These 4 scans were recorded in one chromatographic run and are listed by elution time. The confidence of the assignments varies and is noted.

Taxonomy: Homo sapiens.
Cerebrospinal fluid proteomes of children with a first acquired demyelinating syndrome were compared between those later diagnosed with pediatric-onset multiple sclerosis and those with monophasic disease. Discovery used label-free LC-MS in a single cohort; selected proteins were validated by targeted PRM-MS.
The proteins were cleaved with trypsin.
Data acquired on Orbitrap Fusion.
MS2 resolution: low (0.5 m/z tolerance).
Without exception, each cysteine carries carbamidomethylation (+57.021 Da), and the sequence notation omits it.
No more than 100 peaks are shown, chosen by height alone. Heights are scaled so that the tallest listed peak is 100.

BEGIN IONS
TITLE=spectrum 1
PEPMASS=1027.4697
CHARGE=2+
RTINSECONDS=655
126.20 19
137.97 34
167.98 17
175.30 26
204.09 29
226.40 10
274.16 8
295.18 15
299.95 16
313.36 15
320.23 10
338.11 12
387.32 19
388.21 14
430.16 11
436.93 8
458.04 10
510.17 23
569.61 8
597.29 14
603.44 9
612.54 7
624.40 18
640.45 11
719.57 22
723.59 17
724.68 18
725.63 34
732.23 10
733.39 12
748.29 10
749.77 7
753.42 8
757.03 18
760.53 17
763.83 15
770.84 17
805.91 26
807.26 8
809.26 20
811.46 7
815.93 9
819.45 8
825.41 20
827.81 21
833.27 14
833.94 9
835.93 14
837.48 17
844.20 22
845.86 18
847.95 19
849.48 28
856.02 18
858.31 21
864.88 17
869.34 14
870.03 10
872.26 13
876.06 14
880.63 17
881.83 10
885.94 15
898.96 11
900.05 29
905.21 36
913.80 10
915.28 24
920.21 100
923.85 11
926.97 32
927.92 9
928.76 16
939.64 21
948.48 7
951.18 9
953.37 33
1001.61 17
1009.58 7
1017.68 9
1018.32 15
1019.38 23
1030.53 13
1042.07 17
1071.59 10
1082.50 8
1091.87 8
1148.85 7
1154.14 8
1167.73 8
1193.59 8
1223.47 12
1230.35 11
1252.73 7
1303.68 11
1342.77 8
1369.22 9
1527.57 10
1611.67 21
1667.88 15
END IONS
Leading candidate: SQPSQPSDHHETPPAAPDR
How sure: 99%
Monoisotopic mass: 2052.9249 Da; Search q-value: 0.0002; Precursor neutral mass: 2052.925 Da; Order taken from the database: S1-Q2, S4-S7, D8-H10, E11-T12, P13-A16, P17-D18
What each peak is: 920.21 = y17(2+); 953.37 = y9; 175.30 = y1; 387.32 = y3; 723.59 = y7; 1667.88 = b16; 295.18 = b3-H2O; 313.36 = b3; 597.29 = a6; 1342.77 = y12

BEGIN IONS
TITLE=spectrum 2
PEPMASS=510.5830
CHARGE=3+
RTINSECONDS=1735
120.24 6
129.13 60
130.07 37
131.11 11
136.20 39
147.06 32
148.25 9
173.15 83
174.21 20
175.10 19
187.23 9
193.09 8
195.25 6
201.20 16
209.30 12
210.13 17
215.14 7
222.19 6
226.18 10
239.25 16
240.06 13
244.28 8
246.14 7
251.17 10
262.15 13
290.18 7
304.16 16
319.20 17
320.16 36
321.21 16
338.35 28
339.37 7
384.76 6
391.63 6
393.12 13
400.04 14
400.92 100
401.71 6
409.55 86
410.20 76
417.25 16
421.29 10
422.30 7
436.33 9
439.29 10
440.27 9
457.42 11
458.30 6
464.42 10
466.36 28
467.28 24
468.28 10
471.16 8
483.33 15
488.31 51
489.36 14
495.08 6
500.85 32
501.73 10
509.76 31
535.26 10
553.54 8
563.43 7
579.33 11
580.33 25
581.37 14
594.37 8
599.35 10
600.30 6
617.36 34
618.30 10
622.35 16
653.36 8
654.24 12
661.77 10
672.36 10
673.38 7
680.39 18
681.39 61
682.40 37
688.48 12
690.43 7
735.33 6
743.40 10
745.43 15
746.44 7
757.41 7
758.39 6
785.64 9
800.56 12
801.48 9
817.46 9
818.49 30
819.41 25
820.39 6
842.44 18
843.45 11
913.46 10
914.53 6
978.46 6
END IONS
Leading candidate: ALSQTPM(+15.99)PAPEM(+15.99)PK
How sure: 90%
Monoisotopic mass: 1528.7266 Da; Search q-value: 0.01; Precursor neutral mass: 1528.727 Da; Order taken from the database: A1-M7, P10-P13
What each peak is: 129.13 = y1-H2O; 617.36 = y5; 147.06 = y1; 580.33 = b6-H2O; 842.44 = b8; 483.33 = b5-H2O; 745.43 = b7; 393.12 = y7(2+); 688.48 = y6; 843.45 = b8 isotope; 457.42 = b9(2+); 913.46 = b9; 226.18 = y2-H2O; 618.30 = y5 isotope; 244.28 = y2 or a3; 746.44 = b7 isotope; 914.53 = b9 isotope

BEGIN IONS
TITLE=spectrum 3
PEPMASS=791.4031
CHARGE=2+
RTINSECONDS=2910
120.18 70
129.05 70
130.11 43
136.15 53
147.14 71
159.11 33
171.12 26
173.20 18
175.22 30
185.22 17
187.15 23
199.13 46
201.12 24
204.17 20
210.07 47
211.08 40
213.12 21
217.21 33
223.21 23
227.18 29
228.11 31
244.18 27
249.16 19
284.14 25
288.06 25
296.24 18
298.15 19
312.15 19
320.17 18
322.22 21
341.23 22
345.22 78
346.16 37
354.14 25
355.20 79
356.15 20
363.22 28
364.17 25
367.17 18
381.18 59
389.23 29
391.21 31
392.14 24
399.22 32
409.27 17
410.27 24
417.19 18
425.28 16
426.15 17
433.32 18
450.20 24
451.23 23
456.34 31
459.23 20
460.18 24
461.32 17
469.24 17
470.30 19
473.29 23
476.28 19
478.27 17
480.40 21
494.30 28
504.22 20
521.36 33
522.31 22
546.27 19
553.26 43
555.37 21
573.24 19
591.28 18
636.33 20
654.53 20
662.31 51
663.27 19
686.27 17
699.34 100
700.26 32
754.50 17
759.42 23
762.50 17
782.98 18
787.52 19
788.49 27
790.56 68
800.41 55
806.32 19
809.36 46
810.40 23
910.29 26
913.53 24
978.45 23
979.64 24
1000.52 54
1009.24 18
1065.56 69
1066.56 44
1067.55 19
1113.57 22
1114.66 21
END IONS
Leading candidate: unidentified
Precursor neutral mass: 1580.792 Da

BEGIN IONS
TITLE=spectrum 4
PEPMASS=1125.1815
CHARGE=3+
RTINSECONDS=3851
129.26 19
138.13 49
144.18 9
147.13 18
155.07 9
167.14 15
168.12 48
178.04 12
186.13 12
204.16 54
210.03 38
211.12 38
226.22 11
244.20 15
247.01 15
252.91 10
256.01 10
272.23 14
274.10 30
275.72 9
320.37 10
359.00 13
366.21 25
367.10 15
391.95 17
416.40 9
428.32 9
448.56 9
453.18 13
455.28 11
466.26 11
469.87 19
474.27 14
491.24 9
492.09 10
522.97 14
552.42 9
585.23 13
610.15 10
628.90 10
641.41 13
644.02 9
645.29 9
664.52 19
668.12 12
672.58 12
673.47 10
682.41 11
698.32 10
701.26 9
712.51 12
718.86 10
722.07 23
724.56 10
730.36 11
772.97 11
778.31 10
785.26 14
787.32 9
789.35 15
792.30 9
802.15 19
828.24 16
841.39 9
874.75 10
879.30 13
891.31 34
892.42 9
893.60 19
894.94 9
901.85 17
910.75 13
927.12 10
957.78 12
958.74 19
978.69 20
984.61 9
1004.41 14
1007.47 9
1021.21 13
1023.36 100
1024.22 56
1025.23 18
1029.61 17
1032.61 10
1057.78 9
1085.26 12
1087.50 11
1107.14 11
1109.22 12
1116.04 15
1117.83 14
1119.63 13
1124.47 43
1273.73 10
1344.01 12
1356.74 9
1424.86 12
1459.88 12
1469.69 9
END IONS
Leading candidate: DHNCHNLPEGVADLTQIDVNVQDHFWDGK
How sure: 98%
Monoisotopic mass: 3372.5218 Da; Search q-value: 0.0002; Precursor neutral mass: 3372.523 Da; Order taken from the database: D1-N6, P8-V11, A12-V21, Q22-D23, H24-D27
What each peak is: 204.16 = y2; 891.31 = b7; 147.13 = y1; 901.85 = y15(2+) or b16(2+); 789.35 = y6; 186.13 = y2-H2O; 730.36 = b13(2+) or y12(2+); 778.31 = b6; 1273.73 = b11; 1032.61 = y8; 892.42 = b7 isotope